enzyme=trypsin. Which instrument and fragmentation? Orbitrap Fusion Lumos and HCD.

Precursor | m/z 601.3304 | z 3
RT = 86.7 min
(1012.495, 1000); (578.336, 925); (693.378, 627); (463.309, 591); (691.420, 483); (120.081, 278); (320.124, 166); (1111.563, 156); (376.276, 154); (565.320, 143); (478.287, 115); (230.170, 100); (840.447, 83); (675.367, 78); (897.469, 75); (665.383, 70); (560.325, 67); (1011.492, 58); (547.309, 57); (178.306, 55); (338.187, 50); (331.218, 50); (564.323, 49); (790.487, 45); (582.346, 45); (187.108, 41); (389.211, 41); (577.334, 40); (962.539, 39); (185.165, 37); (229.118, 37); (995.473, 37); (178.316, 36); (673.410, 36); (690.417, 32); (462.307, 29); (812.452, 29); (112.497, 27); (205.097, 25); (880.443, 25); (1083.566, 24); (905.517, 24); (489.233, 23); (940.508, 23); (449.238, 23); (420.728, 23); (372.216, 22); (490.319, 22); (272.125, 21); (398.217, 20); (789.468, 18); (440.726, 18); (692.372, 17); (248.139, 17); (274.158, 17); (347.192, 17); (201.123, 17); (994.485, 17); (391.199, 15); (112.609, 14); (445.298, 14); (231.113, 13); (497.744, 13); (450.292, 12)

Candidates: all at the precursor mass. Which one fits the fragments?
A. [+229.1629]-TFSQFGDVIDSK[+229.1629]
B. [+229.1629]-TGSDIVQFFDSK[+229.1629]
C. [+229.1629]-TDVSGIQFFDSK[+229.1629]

A fits best.

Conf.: 99%
Ions assigned:
imm(F) 120.08
internal-ID-CO 201.12
internal-FG 205.10
internal-ID 229.12
intact tag 230.17
internal-GDV 272.13
internal-FGD 320.12
b(1) 331.22
y(1) 376.28
y(2)-H2O 445.30
a(2) 450.29
y(2) 463.31
b(2) 478.29
b(3)-H2O 547.31
y(3)-H2O 560.33
b(3) 565.32
y(3) 578.34
a(4) 665.38
y(4)-H2O 673.41
b(4)-H2O 675.37
y(4) 691.42
b(4) 693.38
y(5) 790.49
a(5) 812.45
b(5) 840.45
b(6)-NH3 880.44
b(6) 897.47
y(6) 905.52
y(7) 962.54
b(7)-H2O 994.49
b(7)-NH3 995.47
b(7) 1012.50
a(8) 1083.57
b(8) 1111.56